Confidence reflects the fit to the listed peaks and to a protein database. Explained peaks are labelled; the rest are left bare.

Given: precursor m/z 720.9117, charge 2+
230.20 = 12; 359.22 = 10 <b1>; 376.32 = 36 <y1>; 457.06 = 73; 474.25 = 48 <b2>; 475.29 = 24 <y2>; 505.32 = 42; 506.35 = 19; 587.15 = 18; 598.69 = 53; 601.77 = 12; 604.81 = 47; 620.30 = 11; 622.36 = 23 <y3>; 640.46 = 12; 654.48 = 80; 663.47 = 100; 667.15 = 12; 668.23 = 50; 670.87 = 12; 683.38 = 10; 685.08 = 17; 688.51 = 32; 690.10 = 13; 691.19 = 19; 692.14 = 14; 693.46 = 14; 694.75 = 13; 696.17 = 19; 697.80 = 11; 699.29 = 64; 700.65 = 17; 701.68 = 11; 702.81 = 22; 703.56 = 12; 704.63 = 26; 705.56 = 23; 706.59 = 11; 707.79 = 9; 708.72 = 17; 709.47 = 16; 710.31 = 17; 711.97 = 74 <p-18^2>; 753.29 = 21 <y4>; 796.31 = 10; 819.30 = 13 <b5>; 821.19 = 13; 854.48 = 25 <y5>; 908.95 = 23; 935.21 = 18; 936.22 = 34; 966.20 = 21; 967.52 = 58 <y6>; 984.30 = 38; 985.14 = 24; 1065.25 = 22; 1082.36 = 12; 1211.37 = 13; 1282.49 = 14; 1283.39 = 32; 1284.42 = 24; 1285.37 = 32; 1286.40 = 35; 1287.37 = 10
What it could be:
  [TMT6plex]-EDLTMFVK[TMT6plex] - 0.99
PTMs: a TMT 6/10/11-plex tag on the N-terminus and a TMT 6/10/11-plex tag on K8; Formula: C60[13C]8H111N11[15N]2O18S; Error: -0.8 ppm; Matched intensity: 20%; Bonds covered: 7 of 7; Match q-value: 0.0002; Source protein: Prolyl 3-hydroxylase 2 (P3H2, Q8IVL5); Protein positions: 366-373; Protein's organism: Homo sapiens; Order not fixed by the main ion series: none

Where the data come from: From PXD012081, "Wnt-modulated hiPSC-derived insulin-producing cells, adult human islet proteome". Species sampled: Homo sapiens. Sample conditions: run type: fraction series; material: hiPSC-derived pancreatic endocrine cells and adult pancreatic islets (mixed in TMT pool); extract: basic pH reversed-phase peptide fraction. Digestion enzyme: trypsin. The mass spectrometer used was Orbitrap Fusion, with CID as the fragmentation method. Fragments were measured at unit resolution, so match them within 0.5 m/z.